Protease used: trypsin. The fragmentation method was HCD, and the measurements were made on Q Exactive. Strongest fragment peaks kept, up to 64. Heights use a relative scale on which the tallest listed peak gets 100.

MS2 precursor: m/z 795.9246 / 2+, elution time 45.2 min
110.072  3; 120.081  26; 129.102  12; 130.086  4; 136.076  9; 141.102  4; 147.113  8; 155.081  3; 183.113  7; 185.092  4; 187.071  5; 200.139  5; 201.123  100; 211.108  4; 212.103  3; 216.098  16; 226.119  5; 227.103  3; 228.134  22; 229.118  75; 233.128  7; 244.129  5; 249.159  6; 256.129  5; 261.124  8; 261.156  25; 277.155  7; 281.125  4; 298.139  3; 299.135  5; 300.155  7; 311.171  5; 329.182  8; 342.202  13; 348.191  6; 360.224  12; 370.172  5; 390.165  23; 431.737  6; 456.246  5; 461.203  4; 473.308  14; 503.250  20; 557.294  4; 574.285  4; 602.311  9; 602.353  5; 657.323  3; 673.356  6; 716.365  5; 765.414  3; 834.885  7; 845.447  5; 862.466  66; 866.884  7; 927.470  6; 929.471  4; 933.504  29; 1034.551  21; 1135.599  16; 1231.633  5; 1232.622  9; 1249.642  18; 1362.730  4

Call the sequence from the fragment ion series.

The neutral mass calculated from the precursor m/z 795.9246 and charge 2+ is 1589.835 Da.

y series from the C-terminal end, starting value H2O + H+ (19.018):
y1 147.113: +128.095 = K
y2 261.156: +114.043 = N
y3 360.224: +99.068 = V
y4 473.308: +113.084 = L/I
y5 602.353: +129.045 = E
y6 765.414: +163.061 = Y
y7 862.466: +97.052 = P
y8 933.504: +71.038 = A
y9 1034.551: +101.047 = T
y10 1135.599: +101.048 = T
y11 1249.642: +114.043 = N
y12 1362.730: +113.088 = L/I
From the last y ion to the whole peptide (MH+): 228.11 = possibly D + L/I, or E + V, or M + P

b ladder as read from the N-terminus, with a proton (1.007) as the base:
b2 229.118: +228.111 = possibly D + L/I, or E + V, or M + P
b3 342.202: +113.084 = L/I
b4 456.246: +114.044 = N
b5 557.294: +101.048 = T

Combined: [228.111 Da]LNTTAPYELVNK. These steps give only the mass of each gap. L stands for leucine or isoleucine, which have the same mass.

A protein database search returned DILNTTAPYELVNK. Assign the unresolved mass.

228.111 = DI (calculated 228.111)
Peptide mass: 1589.830 Da (calculated).

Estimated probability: 99%
Fragment ions:
147.113,y1
261.156,y2
360.224,y3
473.308,y4
602.353,y5
765.414,y6
862.466,y7
431.737,y7 2+
933.504,y8
1034.551,y9
1135.599,y10
1249.642,y11
1362.730,y12
229.118,b2
342.202,b3
456.246,b4
557.294,b5
129.102,y1-H2O
130.086,y1-NH3
244.129,y2-NH3
845.447,y7-NH3
1232.622,y11-NH3
673.356,y12-NH3 2+
211.108,b2-H2O
201.123,a2
200.139,internal LN-CO
216.098,internal NT
228.134,internal LN
233.128,internal PY-CO
261.124,internal PY
311.171,internal LNT-H2O
329.182,internal LNT
390.165,internal PYE
461.203,internal APYE
503.250,internal PYEL
716.365,internal PYELVN
136.076,imm(Y)